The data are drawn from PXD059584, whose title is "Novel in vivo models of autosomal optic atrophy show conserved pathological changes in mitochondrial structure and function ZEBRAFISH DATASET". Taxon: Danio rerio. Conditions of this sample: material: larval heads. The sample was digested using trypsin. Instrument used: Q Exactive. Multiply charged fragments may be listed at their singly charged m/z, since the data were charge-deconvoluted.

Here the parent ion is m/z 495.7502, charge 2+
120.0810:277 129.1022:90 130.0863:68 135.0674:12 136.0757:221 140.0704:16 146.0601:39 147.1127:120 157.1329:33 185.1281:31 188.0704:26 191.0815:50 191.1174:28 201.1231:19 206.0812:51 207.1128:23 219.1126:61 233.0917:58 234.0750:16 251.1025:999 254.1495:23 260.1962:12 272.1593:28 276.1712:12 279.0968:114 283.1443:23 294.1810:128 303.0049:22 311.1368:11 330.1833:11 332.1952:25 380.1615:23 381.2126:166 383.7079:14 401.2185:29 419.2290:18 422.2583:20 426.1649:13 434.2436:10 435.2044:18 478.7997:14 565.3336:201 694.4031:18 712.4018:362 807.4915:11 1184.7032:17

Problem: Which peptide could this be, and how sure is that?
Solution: DYFALSFK
Reliability: firm

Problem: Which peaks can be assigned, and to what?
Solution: y(1) 147.1127, y(2) 294.1810, y(3) 381.2126, y(5) 565.3336, y(6) 712.4018, b(2) 279.0968, b(3) 426.1649, y(1)-H2O 129.1022, y(1)-NH3 130.0863, y(2)-H2O 276.1712, a(2) 251.1025, internal AL-CO 157.1329, internal AL 185.1281, internal FA-CO 191.1174, internal LS 201.1231, internal FA 219.1126, internal ALS-H2O 254.1495, internal ALS 272.1593, internal YF-CO 283.1443, internal YF 311.1368, internal FAL 332.1952, internal FALS 419.2290, immonium F 120.0810, immonium Y 136.0757

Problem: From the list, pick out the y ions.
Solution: y1, y2, y3, y5 and y6.

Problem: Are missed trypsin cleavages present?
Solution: No.

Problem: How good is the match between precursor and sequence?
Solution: theoretical_mz=495.7502; error=0.0 ppm.

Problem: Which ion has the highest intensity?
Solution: m/z 251.1025 = a(2); the first 2 residues (DY), charge 1+, minus CO.